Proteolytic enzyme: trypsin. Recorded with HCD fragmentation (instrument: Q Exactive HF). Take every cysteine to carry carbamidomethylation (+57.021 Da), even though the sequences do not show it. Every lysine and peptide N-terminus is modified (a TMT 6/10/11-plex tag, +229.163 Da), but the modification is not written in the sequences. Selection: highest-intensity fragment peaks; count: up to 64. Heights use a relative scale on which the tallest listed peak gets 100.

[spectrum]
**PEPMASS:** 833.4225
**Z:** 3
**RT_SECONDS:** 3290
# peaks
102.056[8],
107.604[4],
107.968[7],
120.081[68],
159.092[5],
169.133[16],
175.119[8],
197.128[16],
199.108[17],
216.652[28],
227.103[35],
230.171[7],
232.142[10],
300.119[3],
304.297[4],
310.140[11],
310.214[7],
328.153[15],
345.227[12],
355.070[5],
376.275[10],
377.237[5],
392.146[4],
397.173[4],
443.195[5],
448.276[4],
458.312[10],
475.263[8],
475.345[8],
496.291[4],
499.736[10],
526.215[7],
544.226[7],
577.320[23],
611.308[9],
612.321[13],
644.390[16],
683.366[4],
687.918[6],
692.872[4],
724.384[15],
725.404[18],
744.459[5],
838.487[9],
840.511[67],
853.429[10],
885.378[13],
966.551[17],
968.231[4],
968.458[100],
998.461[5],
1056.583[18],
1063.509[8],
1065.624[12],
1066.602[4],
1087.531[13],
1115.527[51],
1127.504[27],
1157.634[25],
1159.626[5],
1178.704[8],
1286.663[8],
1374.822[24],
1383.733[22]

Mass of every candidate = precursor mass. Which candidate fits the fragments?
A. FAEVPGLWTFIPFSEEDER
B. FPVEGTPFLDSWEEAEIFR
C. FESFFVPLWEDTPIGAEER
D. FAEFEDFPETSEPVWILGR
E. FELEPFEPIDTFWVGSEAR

Answer: D, FAEFEDFPETSEPVWILGR. In terms of matched b and y ions, the counts are 4 for A, 2 for B, 2 for C, 17 for D and 2 for E.

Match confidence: confident
Assigned peaks: 968.458 b(6), 120.081 Imm-F, 840.511 y(7), 1115.527 b(7), 227.103 int(PE), 1157.634 y(10), 577.320 b(3), 1383.733 y(12), 1056.583 y(9), 199.108 int(PE-CO), 197.128 int(PV), 169.133 int(PV-CO), 644.390 y(5), 724.384 b(4), 328.153 int(PET), 1087.531 a(7), 345.227 y(3), 310.140 int(PET-H2O), 853.429 b(5), 458.312 y(4), 232.142 y(2), 102.056 Imm-E, 1286.663 y(11), 175.119 y(1), 230.171 tag ion, 544.226 int(PETSE), 377.237 b(1), 159.092 Imm-W, 448.276 b(2), 683.366 y(12)-H2O++, 392.146 int(FED), 496.291 int(PVWI)